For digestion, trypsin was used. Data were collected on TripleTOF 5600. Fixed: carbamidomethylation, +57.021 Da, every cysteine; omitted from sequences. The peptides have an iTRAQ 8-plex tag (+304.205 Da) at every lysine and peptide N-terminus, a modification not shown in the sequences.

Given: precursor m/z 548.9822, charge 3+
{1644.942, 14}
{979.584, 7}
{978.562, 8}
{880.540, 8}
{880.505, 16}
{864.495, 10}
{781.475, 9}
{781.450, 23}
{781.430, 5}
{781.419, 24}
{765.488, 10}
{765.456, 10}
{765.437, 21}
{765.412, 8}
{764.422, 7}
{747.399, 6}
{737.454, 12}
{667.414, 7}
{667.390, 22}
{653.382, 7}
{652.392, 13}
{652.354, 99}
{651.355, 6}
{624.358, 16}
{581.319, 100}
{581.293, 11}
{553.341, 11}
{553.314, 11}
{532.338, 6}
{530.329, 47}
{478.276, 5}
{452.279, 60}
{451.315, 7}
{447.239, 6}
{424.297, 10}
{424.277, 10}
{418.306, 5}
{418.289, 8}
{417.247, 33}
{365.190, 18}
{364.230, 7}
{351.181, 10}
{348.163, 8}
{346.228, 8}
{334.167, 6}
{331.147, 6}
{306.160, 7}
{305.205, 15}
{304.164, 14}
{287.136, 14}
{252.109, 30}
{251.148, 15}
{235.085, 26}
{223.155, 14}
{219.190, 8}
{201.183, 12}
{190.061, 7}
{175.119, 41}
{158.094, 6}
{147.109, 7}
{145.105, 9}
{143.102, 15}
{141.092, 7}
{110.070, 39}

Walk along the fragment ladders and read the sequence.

From precursor m/z 548.9822 and charge 3+, the neutral mass comes to 1643.925 Da.

From a start of water plus a proton (19.018), the y ions read from the C-terminal end:
y1 175.119: +156.101 = R
y2 304.164: +129.045 = E
y3 417.247: +113.083 = L/I
y4 530.329: +113.082 = L/I
y5 667.390: +137.061 = H
y6 781.430: +114.040 = N
y7 880.505: +99.075 = V
Beyond the last y ion, up to the whole peptide (MH+): 764.43 = an unread stretch

b series read N-terminus first; origin at a proton (1.007):
b1 452.279: +451.272 = F with the terminal +304.21
b2 581.319: +129.040 = E
b3 652.354: +71.035 = A
b4 765.437: +113.083 = L/I
b6 978.562: +213.125 = possibly G + R, or N + V (order not shown)

Peptide: FEALVNHLIER | calculated mass: 1643.930 Da. The mass differences alone cannot distinguish L from I.

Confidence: very high
Matched peaks:
| m/z | ion |
|---|---|
| 581.319 | b2 |
| 652.354 | b3 |
| 452.279 | b1 |
| 530.329 | y4 |
| 175.119 | y1 |
| 110.070 | Imm-H |
| 417.247 | y3 |
| 252.109 | int. NH |
| 667.390 | y5 |
| 765.437 | b4 |
| 880.505 | y7 |
| 624.358 | a3 |
| 251.148 | int. HL |
| 304.164 | y2 |
| 223.155 | int. HL-CO |
| 1644.942 | prec |
| 287.136 | y2-NH3 |
| 737.454 | a4 |
| 978.562 | b6 |
| 158.094 | y1-NH3 |
| 478.276 | int. NHLI |
| 781.430 | y6 |